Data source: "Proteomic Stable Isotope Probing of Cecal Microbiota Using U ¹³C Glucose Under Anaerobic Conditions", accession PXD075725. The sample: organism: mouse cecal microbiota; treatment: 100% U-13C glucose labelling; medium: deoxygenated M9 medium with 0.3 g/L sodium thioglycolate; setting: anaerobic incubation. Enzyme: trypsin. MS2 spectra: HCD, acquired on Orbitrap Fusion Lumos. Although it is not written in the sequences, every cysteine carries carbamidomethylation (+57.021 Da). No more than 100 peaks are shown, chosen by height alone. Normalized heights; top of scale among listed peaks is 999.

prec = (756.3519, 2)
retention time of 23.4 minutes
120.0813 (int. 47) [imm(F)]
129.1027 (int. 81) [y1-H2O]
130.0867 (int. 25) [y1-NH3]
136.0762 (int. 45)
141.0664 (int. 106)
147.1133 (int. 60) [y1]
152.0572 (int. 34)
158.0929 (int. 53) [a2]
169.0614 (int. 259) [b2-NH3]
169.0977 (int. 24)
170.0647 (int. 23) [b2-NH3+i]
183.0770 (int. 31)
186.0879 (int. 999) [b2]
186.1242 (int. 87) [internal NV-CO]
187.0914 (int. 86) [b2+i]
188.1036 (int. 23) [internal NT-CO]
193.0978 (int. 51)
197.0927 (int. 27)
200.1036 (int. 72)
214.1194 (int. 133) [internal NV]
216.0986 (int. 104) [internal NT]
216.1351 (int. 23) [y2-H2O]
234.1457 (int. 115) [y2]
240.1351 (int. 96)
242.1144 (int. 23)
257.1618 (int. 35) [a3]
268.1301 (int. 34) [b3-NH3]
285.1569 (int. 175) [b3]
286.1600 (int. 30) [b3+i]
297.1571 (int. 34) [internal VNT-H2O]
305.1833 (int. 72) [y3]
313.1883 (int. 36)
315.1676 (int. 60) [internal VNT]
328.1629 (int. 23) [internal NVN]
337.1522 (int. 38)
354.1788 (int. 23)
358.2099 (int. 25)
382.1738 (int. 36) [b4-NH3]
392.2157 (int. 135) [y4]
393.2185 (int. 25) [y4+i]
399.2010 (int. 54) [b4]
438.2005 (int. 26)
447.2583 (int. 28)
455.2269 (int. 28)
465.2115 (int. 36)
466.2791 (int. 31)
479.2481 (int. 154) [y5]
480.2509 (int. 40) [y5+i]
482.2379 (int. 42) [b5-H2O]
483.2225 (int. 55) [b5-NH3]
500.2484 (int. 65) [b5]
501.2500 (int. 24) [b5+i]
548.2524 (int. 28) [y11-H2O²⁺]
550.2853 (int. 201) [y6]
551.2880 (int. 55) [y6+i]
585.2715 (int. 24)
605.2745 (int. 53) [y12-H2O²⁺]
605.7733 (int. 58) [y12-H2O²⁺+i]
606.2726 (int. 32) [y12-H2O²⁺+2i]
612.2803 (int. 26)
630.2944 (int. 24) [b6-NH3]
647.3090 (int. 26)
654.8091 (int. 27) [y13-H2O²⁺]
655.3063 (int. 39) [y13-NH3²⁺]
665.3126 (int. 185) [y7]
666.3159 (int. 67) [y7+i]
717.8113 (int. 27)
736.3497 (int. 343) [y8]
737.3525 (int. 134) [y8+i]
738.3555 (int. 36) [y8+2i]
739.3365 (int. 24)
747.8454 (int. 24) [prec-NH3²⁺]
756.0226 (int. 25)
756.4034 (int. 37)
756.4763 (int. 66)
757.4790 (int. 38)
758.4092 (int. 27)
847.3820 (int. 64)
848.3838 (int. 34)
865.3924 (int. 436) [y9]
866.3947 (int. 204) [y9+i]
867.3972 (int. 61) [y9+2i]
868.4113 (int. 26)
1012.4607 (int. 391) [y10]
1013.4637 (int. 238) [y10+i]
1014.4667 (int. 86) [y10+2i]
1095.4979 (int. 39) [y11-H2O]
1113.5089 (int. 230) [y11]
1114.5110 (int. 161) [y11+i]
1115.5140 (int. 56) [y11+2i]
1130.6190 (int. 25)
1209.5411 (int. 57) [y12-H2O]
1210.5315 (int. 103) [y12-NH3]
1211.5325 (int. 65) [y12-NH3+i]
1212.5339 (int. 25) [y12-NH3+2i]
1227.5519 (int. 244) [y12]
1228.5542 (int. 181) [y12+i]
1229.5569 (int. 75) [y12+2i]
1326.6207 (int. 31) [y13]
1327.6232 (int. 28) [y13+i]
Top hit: ANVNTFEADASSASK
Probability correct: 99%
Other possibilities: none found
Modifications: none
Molecular formula: C62H98N18O26
Matched intensity: 85%
Observed mass: 1510.689 Da